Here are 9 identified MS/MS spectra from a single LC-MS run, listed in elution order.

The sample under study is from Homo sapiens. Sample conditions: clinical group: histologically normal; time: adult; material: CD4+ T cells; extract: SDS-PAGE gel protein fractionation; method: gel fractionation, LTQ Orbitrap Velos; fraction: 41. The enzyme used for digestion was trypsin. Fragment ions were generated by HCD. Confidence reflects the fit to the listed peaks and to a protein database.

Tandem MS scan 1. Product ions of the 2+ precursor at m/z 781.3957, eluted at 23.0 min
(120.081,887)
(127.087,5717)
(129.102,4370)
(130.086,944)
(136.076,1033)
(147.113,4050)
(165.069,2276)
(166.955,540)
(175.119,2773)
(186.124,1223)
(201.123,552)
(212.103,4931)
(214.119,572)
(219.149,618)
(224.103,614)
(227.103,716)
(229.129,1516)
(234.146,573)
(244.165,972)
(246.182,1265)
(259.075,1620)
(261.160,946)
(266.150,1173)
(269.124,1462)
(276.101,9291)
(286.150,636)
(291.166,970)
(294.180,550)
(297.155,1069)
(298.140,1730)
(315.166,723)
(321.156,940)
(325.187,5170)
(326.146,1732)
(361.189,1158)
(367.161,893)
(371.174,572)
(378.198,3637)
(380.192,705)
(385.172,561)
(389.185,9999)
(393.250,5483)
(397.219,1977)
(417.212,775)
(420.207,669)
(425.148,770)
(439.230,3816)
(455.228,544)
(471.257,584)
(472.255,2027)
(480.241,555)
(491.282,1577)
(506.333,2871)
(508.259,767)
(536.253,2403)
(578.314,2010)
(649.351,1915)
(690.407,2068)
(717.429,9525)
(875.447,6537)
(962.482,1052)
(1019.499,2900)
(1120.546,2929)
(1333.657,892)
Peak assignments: y1+ +K (147.11), y2+ +S (234.15), y3+ +G (291.17), y4+ +S (378.20), y5+ +I (491.28), y6+ +S (578.31), y7+ +A (649.35), y9+ +PE (875.45), y10+ +S (962.48), y11+ +G (1019.50), y12+ +T (1120.55), y15+ +GGV (1333.66), b2+ +(+43.01)-GK (229.13), b3+ +G (286.15), b12++ (536.25), y1-H2O+ (129.10), y1-NH3+ (130.09), b2-NH3+ (212.10), b3-NH3+ (269.12), b4-NH3+ (326.15), internal GGV (214.12), internal PEA (298.14), internal GGVT (315.17), internal SPEA (385.17)
Best candidate: (+43.01)-GKGGVTGSPEASISGSK [secure]
Matched intensity: 37%

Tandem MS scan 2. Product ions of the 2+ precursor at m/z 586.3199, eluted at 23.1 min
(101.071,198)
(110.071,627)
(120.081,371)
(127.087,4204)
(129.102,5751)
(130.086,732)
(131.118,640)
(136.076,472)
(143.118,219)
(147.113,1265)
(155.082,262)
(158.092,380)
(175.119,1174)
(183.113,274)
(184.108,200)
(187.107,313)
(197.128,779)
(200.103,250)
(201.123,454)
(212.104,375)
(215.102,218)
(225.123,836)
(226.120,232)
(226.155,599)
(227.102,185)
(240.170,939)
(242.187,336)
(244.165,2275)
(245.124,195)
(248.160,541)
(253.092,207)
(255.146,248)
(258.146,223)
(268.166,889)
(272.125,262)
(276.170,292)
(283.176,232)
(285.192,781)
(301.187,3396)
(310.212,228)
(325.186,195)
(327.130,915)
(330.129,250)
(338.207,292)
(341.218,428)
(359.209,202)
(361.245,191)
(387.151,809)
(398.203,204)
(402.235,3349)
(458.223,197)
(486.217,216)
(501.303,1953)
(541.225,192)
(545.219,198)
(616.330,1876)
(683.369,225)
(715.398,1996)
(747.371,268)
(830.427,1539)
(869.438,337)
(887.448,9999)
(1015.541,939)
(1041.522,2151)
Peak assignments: y1+ +K (147.11), y2+ +P (244.17), y3+ +G (301.19), y4+ +T (402.24), y5+ +V (501.30), y6+ +D (616.33), y7+ +V (715.40), y8+ +D (830.43), y9+ +G (887.45), y10+ +K (1015.54), b2+ +(+43.01)-IK (285.19), y1-NH3+ (130.09), y2-H2O+ (226.16), y3-H2O+ (283.18), y9-H2O+ (869.44), b2-NH3+ (268.17), b3-NH3+ (325.19), a1+ (129.10), internal GP-CO (127.09), internal GP (155.08), internal VT-H2O (183.11), internal DV-CO (187.11), internal VT (201.12), internal DV (215.10), internal VTG (258.15), internal GDV (272.13), internal DVD (330.13), internal GDVD (387.15)
Best candidate: (+43.01)-IKGDVDVTGPK [secure]
Matched intensity: 74%

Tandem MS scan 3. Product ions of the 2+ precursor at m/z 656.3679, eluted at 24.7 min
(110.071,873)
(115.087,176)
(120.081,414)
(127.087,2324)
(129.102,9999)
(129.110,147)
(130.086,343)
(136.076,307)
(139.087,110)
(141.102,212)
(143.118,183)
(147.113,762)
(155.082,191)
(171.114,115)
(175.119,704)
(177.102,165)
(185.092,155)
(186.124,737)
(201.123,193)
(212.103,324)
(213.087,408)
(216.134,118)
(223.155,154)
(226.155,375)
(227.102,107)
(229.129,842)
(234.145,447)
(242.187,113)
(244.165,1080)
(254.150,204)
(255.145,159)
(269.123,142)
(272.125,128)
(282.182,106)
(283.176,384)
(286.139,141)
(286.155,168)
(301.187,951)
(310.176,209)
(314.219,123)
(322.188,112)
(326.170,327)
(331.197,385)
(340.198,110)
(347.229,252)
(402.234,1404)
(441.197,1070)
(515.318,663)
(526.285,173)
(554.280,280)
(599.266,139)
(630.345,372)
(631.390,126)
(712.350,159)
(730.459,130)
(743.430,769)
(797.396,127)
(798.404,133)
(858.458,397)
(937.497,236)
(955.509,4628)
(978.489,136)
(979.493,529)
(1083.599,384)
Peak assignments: y1+ +K (147.11), y2+ +P (244.17), y3+ +G (301.19), y4+ +T (402.23), y5+ +I (515.32), y6+ +D (630.35), y7+ +I (743.43), y8+ +D (858.46), y9+ +P (955.51), y10+ +K (1083.60), b2+ +(+43.01)-GK (229.13), y1-H2O+ (129.10), y1-NH3+ (130.09), y2-H2O+ (226.16), y3-H2O+ (283.18), y9-H2O+ (937.50), b2-NH3+ (212.10), b3-NH3+ (340.20), internal PDI (326.17), internal PDID (441.20), internal PDIDI (554.28)
Best candidate: (+43.01)-GKKPDIDITGPK [secure]
Matched intensity: 68%

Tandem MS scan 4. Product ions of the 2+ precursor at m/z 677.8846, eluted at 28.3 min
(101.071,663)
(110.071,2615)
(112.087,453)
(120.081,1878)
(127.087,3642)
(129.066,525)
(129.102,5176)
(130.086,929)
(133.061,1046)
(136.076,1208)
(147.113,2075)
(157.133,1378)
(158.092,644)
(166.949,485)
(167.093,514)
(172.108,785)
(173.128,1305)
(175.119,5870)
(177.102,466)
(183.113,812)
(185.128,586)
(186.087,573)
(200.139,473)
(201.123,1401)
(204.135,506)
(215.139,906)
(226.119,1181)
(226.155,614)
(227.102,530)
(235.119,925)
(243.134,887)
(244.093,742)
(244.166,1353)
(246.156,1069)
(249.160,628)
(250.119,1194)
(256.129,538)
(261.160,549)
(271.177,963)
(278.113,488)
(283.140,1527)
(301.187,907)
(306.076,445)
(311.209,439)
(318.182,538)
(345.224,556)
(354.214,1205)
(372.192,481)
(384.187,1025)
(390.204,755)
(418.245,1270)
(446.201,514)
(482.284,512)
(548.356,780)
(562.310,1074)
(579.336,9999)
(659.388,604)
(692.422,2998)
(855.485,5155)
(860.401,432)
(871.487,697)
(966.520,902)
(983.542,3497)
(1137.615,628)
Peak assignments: y1+ +R (175.12), y2+ +A (246.16), y3+ +V (345.22), y4+ +H (482.28), y5+ +P (579.34), y6+ +L (692.42), y7+ +Y (855.49), y8+ +Q (983.54), y1-NH3+ (158.09), y5-NH3+ (562.31), y8-NH3+ (966.52), b2-H2O+ (226.12), b3-H2O+ (354.21), internal PH (235.12), Imm-Q (101.07), Imm-H (110.07), Imm-R-NH3 (112.09), Imm-Y (136.08)
Best candidate: (+43.01)-VTKQYLPHVAR [probable]
Matched intensity: 47%

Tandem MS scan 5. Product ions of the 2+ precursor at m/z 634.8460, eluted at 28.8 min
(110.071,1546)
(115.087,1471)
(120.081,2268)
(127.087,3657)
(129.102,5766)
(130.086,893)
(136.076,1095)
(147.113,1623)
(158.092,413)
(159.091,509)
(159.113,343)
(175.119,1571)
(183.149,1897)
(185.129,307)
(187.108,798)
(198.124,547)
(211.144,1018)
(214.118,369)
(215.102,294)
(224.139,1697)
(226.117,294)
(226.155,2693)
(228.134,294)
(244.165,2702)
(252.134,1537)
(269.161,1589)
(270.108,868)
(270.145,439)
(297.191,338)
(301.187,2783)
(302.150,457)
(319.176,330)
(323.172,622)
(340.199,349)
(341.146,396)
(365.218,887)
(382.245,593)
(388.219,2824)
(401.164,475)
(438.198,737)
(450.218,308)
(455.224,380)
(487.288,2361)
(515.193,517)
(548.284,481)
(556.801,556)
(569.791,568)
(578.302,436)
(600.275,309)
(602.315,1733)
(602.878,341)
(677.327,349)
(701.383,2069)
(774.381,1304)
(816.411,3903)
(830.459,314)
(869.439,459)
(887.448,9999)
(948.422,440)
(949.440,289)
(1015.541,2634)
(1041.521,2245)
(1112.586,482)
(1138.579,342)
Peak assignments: y1+ +K (147.11), y2+ +P (244.17), y3+ +G (301.19), y4+ +S (388.22), y5+ +V (487.29), y6+ +D (602.32), y7+ +V (701.38), y8+ +D (816.41), y9+ +A (887.45), y10+ +K (1015.54), y11+ +P (1112.59), y11++ (556.80), b3+ +(+43.01)-LPK (382.25), y1-NH3+ (130.09), y9-H2O+ (869.44), y11-NH3++ (548.28), b3-NH3+ (365.22), a1+ (129.10), a2+ (226.16), internal VS-CO (159.11), internal VS (187.11), internal DV (215.10), internal PKA (297.19), internal ADVD (401.16)
Best candidate: (+43.01)-LPKADVDVSGPK [secure]
Matched intensity: 58%

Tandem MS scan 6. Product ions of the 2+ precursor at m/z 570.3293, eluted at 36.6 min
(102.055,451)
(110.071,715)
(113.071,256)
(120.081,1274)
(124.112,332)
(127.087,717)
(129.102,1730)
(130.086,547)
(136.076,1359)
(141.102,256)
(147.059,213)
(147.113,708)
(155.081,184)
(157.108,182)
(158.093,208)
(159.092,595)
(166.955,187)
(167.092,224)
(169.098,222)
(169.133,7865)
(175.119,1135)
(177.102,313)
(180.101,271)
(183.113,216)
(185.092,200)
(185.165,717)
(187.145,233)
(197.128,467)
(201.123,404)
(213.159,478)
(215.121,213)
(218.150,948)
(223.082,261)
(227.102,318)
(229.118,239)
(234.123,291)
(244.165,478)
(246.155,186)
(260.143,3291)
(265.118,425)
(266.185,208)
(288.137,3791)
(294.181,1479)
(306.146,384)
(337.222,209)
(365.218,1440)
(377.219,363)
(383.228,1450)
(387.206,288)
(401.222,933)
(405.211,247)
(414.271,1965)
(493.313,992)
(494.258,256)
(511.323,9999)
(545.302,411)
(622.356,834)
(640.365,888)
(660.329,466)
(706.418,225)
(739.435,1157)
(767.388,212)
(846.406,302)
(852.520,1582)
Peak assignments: y1+ +K (147.11), y2+ +A (218.15), y4+ +PV (414.27), y5+ +P (511.32), y6+ +E (640.37), y7+ +V (739.44), y8+ +L (852.52), b2+ +(+43.01)-IM (288.14), b3+ +L (401.22), y1-NH3+ (130.09), y2-NH3+ (201.12), y6-H2O+ (622.36), a1+ (129.10), a2+ (260.14), internal PV-CO (169.13), internal LV-CO (185.17), internal PV (197.13), internal LV (213.16), internal EP (227.10), internal VE (229.12), internal PPV (294.18), internal PPVA (365.22), Imm-E (102.06)
Best candidate: (+43.01)-IMLVEPPVAK [secure]
Matched intensity: 71%

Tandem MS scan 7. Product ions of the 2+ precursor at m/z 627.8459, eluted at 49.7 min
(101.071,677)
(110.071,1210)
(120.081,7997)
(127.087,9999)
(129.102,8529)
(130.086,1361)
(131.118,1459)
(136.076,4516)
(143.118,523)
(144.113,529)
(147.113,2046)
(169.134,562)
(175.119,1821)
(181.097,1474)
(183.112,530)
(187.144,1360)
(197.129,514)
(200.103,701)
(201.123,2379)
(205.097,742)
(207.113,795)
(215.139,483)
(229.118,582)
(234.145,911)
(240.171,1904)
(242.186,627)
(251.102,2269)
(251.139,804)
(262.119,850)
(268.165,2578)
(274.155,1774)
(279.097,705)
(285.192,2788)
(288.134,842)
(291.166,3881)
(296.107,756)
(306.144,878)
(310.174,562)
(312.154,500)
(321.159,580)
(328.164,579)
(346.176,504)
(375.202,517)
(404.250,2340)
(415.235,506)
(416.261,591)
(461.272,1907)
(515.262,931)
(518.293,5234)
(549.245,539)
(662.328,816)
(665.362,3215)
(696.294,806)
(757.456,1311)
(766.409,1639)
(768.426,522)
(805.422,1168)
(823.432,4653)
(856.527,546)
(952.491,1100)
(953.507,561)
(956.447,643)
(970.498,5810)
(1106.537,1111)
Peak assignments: y1+ +K (147.11), y2+ +S (234.15), y3+ +G (291.17), y4+ +L (404.25), y5+ +G (461.27), y6+ +G (518.29), y7+ +F (665.36), y8+ +T (766.41), y9+ +G (823.43), y10+ +F (970.50), b2+ +(+43.01)-LK (285.19), y1-NH3+ (130.09), y6-NH3++ (251.14), y9-H2O+ (805.42), y10-H2O+ (952.49), b2-NH3+ (268.17), b3-NH3+ (415.24), a1+ (129.10), internal FG (205.10), internal FGG (262.12), internal FGT-H2O (288.13), internal FGT (306.14), internal FGGL (375.20), Imm-F (120.08)
Best candidate: (+43.01)-LKFGTFGGLGSK [secure]
Matched intensity: 56%

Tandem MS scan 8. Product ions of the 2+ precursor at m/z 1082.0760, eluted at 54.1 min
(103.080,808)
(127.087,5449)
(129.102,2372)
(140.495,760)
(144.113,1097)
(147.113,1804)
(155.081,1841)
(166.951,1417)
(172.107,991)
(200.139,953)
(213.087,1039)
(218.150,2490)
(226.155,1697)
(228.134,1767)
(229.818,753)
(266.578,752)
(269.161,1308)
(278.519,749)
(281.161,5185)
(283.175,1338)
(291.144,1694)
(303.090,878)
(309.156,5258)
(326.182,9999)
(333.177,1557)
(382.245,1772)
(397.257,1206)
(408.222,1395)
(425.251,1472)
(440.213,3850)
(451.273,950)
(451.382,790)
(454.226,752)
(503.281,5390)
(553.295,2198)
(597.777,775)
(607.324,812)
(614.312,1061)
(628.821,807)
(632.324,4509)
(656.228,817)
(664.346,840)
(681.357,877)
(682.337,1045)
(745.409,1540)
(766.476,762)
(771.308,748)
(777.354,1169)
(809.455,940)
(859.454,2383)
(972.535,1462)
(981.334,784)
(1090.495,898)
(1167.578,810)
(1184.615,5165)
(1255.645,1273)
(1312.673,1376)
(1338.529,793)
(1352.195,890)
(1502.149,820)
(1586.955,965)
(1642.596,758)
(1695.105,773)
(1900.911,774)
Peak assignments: y1+ +K (147.11), y2+ +A (218.15), y3+ +D (333.18), y5+ +GL (503.28), y6+ +E (632.32), y7+ +I (745.41), y8+ +N (859.45), y9+ +I (972.54), y11+ +PD (1184.62), y12+ +A (1255.65), y13+ +G (1312.67), b3+ +(+43.01)-GPK (326.18), b4+ +V (425.25), y1-H2O+ (129.10), y2-H2O+ (200.14), y6-H2O+ (614.31), y11-NH3+ (1167.58), b3-NH3+ (309.16), b4-NH3+ (408.22), b6-NH3+ (607.32), a4+ (397.26), internal PD (213.09), internal PK (226.16), internal VQ (228.13), internal PDIN (440.21), internal PDINI (553.30), internal PDINIE (682.34)
Best candidate: (+43.01)-GPKVQANLGAPDINIEGLDAK [probable]
Matched intensity: 60%

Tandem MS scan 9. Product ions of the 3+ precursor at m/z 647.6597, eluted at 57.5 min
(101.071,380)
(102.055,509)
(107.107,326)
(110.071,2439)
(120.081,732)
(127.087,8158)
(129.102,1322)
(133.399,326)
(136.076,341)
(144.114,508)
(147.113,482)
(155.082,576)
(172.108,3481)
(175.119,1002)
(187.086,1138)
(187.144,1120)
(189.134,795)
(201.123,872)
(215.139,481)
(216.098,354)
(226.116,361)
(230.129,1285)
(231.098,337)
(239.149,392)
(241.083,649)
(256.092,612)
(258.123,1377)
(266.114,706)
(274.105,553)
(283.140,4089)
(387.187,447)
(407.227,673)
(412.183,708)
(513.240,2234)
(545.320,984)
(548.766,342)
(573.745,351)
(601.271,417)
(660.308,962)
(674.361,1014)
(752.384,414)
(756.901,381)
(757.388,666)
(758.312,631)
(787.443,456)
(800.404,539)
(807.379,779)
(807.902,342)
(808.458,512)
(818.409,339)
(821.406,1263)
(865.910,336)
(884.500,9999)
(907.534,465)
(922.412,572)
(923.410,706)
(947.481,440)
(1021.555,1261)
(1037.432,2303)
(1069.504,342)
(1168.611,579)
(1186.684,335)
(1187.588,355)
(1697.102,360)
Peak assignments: y1+ +R (175.12), y4+ +WLA (545.32), y5+ +E (674.36), y6+ +L (787.44), y7+ +P (884.50), y8+ +H (1021.56), y9+ +F (1168.61), y13++ (821.41), b1+ +(+43.01)-K (172.11), b2-NH3+ (283.14), b3-NH3+ (412.18), a1+ (144.11), internal SQ (216.10), Imm-Q (101.07), Imm-E (102.06), Imm-H (110.07), Imm-F (120.08)
Best candidate: (+43.01)-KQEESQFHPLEWLAR [secure]
Matched intensity: 44%